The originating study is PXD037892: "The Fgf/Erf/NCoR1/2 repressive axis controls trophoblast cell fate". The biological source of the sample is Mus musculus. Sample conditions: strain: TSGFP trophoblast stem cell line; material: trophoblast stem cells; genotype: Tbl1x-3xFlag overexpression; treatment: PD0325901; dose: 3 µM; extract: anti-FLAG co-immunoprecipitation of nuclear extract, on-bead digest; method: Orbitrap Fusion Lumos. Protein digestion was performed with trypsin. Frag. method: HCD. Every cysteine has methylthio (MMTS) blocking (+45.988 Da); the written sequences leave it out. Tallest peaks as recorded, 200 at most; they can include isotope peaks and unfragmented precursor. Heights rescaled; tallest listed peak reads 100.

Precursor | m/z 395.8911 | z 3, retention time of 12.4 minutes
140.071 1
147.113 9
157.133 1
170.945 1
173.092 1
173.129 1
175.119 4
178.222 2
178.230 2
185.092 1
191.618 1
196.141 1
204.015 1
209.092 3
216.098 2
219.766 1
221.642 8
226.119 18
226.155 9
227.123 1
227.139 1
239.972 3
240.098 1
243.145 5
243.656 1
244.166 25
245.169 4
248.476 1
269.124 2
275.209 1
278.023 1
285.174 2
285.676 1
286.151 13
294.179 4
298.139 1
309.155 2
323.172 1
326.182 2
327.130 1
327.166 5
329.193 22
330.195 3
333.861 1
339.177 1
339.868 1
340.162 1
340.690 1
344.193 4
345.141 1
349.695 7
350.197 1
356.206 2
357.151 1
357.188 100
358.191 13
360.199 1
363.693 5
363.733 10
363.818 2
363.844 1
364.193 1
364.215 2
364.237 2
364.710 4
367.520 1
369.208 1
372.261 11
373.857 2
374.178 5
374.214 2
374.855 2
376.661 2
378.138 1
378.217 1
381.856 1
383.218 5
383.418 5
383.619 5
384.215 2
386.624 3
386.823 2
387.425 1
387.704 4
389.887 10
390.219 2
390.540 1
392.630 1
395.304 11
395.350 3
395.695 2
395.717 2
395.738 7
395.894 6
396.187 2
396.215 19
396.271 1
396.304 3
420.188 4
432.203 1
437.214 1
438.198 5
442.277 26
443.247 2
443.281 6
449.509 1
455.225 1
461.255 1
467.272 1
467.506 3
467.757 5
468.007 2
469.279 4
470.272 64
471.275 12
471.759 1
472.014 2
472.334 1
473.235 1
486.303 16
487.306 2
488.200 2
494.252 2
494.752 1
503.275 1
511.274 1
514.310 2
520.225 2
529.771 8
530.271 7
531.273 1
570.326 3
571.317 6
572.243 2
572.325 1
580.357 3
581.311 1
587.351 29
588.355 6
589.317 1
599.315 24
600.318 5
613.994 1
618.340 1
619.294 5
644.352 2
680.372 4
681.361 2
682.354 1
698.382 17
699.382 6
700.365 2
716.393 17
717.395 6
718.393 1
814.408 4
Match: REAIETNKPK
Match probability: 0.99
Modifications: none
Formula: C50H88N16O17
Calculated mass: 1184.6513 Da
Precursor error: +0.1 ppm
Share of listed intensity explained: 66%
Cleavages seen: 8 of 9
Residues whose order the peaks leave open: R1-E2
Interpreted peaks: 357.188 b3; 470.272 b4; 587.351 y5; 442.277 a4; 244.166 y2; 599.315 b5; 329.193 a3; 716.393 y6; 698.382 y6-18; 486.303 y4; 286.151 b2; 358.191 b3 13C; 471.275 b4 13C; 372.261 y3; 389.887 p-18^3; 226.155 y2-18; 147.113 y1; 349.695 y6-18^2; 395.894 p^3; 443.281 a4 13C; 699.382 y6-18 13C; 717.395 y6 13C; 571.317 a5; 588.355 y5 13C; 243.145 int NK; 600.318 b5 13C; 469.279 y4-17; 245.169 y2 13C; 344.193 int TNK; 294.179 y5^2; 814.408 b7; 570.326 y5-17; 330.195 a3 13C; 216.098 int TN; 487.306 y4 13C; 700.365 b6; 285.174 y5-18^2; 326.182 int TNK-18; 269.124 b2-17; 390.219 p-18^3 13C; 682.354 b6-18; 572.325 a5 13C; 243.656 y4^2; 718.393 y6 13C2; 340.162 b3-17; 350.197 y6-18^2 13C; 345.141 int ETN; 473.235 int ETNK; 339.177 b3-18; 327.130 int ETN-18; 511.274 b9-18^2; 285.676 y5-18^2 13C; 227.139 y2-17